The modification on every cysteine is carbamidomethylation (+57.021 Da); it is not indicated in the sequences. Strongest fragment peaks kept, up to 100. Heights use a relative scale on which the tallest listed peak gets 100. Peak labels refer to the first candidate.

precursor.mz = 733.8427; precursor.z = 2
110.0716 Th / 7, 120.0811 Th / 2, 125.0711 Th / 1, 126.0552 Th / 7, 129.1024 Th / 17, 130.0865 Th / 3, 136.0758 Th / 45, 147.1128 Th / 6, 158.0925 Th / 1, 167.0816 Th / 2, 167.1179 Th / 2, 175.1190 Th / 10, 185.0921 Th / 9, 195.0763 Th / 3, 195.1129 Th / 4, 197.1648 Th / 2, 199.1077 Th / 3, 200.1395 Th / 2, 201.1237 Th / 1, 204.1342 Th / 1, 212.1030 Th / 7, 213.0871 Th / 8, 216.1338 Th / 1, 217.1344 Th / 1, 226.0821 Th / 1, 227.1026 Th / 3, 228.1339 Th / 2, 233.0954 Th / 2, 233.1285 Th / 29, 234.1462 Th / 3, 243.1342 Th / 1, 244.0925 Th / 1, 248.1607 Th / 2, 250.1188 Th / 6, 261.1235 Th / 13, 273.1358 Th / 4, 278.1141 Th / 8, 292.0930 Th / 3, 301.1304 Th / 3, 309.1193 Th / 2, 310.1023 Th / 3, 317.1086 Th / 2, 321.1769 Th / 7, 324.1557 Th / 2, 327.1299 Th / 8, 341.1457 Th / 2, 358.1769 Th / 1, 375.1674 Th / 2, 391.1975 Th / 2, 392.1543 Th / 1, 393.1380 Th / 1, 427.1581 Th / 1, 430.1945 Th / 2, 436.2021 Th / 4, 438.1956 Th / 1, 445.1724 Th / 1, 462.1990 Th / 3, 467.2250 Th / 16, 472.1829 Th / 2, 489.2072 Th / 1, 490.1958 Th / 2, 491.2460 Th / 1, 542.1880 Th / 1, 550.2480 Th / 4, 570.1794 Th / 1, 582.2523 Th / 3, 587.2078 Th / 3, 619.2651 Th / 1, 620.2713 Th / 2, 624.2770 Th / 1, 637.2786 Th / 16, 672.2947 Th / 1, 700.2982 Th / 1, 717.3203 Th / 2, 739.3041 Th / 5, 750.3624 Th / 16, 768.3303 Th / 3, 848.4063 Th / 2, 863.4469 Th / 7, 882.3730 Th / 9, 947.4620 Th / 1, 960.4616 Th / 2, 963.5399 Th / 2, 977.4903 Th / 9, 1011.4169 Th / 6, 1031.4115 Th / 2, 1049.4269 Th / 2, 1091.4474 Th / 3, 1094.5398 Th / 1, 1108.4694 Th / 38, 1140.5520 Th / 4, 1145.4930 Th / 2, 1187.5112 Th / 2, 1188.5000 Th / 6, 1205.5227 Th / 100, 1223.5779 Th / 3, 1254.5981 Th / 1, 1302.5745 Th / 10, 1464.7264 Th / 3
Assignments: y1 (147.1128); y2 (234.1462); y3 (321.1769); y4 (436.2021); y5 (550.2480); y6 (637.2786); y7 (750.3624); y8 (863.4469); y9 (977.4903); y10 (1140.5520); y11 (1254.5981); b2 (213.0871); b3 (327.1299); b4 (490.1958); b6 (717.3203); y1-H2O (129.1024); y1-NH3 (130.0865); y2-H2O (216.1338); y6-H2O (619.2651); y9-NH3 (960.4616); b2-H2O (195.0763); b3-H2O (309.1193); b3-NH3 (310.1023); b4-H2O (472.1829); b5-NH3 (587.2078); b6-NH3 (700.2982); a2 (185.0921); a4 (462.1990); internal SND (317.1086); internal PNY (375.1674); internal YNI (391.1975); internal NYN (392.1543); internal LSND (430.1945); internal PNYN (489.2072); imm Y (136.0758)
Peptide call: DPNYNILSNDSSK (99%)
Modifications: none | Theoretical neutral mass: 1465.6685 Da | Share of listed intensity explained: 35% | Observed mass: 1465.671 Da

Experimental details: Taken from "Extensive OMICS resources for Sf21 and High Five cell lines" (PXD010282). The study's record names Spodoptera frugiperda and Trichoplusia ni. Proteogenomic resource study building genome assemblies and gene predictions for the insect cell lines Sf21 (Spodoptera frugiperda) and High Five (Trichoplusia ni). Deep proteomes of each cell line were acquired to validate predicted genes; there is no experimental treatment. Recorded for this sample: strain: Sf21; material: cells; extract: tryptic peptides, high pH reversed-phase prefractionated; method: MaxQuant Andromeda peak list, HCD FTMS. Peptides were generated by digestion with trypsin. The peak lists were processed by MaxQuant, which moves fragments of known charge to their 1+ m/z.